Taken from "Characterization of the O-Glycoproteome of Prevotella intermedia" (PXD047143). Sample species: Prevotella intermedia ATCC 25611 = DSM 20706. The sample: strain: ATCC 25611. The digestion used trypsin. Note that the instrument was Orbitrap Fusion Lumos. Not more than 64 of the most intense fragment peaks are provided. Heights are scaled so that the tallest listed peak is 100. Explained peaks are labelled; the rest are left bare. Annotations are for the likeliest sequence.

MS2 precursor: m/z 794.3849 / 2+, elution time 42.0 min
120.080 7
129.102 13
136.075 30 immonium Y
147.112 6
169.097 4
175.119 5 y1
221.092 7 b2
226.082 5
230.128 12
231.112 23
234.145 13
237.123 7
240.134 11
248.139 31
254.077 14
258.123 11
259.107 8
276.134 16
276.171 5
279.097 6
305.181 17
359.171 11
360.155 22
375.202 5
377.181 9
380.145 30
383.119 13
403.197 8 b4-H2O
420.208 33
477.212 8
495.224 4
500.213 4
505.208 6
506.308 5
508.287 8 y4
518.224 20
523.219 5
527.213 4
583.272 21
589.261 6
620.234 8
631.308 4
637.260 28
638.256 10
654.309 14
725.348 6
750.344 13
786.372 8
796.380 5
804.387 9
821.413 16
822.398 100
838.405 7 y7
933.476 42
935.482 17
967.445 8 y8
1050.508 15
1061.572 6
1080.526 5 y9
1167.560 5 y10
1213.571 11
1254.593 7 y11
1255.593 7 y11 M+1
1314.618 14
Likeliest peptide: YGLSSLENTN(deam)GYIR
Estimated confidence: likely, 75%
Other possibilities: YGLSSLEN(deam)TNGYIR (unlikely, 10%)
Protein match: Capsule assembly Wzi family protein (CTM62_08920, A0A2D3L8B7)
Location: 64-77
Taxon: Prevotella intermedia
Neutral mass: 1586.755 Da